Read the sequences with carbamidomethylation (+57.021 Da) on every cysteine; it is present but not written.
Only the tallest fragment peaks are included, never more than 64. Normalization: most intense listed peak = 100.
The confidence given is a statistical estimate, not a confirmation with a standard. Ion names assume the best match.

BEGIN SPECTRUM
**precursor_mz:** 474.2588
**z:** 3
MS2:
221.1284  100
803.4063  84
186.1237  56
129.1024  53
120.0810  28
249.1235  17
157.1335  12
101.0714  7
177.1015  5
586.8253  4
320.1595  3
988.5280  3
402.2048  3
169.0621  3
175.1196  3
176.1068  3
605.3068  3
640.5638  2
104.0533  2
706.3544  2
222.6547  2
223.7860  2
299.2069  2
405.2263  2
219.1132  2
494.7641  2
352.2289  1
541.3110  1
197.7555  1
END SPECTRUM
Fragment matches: 104.0533 [immonium M], 120.0810 [immonium F], 175.1196 [y1], 186.1237 [internal GK], 219.1132 [internal FA], 221.1284 [a2], 249.1235 [b2], 299.2069 [internal LGK], 320.1595 [b3], 402.2048 [y7^2], 405.2263 [y3], 494.7641 [y9^2], 586.8253 [y11^2], 605.3068 [y5], 706.3544 [y6], 803.4063 [y7], 988.5280 [y9]
Possible sequences:
1. TFALGKPTAEMVR (confidence 99%)
Mods: none; Theoretical neutral mass: 1419.7544 Da; Matched intensity: 77%; Organism: Nitrososphaera viennensis; Stretches of unproven order: T1-F2, G5-K6, A9-E10, M11-V12

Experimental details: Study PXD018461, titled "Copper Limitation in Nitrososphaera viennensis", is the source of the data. The material is from Nitrososphaera viennensis EN76. Conditions of this sample: strain: EN76; material: cells; treatment: copper limitation (TETA chelator); time: 13 days; extract: TRIzol protein extract. For digestion, trypsin was used. The mass spectrometer used for acquisition was Q Exactive Plus. Charge deconvolution was applied to those fragments whose charge was readable.